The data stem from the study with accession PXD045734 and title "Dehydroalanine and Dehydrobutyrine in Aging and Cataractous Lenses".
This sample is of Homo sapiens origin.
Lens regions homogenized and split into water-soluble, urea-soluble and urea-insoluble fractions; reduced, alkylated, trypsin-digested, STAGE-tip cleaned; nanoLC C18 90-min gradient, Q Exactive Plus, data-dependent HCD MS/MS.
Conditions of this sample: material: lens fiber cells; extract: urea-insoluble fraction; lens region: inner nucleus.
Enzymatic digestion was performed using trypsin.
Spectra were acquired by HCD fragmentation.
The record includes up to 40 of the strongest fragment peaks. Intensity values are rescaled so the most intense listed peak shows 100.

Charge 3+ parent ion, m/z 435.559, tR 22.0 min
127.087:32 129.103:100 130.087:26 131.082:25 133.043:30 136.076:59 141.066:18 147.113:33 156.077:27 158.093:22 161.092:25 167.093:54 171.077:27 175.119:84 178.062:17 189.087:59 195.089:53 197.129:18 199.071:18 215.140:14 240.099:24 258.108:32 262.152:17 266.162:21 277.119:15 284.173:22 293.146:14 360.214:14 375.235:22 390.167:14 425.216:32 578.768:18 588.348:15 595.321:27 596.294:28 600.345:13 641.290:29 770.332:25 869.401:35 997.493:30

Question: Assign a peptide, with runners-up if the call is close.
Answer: IGHKVESESYR
Confidence in the match: very strong

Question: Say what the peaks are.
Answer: Y immonium (136.076) | y(1)-NH3+ (158.093) | y(1)+ (175.119) | y(3)+ (425.216) | y(10)++ (596.294) | y(5)+ (641.290) | y(6)+ (770.332) | y(7)+ (869.401) | y(8)+ (997.493)

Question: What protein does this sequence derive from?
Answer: Enolase-phosphatase E1 (ENOPH1, Q9UHY7), residues 184 to 194.

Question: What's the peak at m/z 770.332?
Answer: The m/z 770.332 peak is y(6)+, meaning the last 6 residues (ESESYR), charge 1+.

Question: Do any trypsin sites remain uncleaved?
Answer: Missed after K4; count 1.

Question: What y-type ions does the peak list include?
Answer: y1, y3, y5, y6, y7, y8 and y10.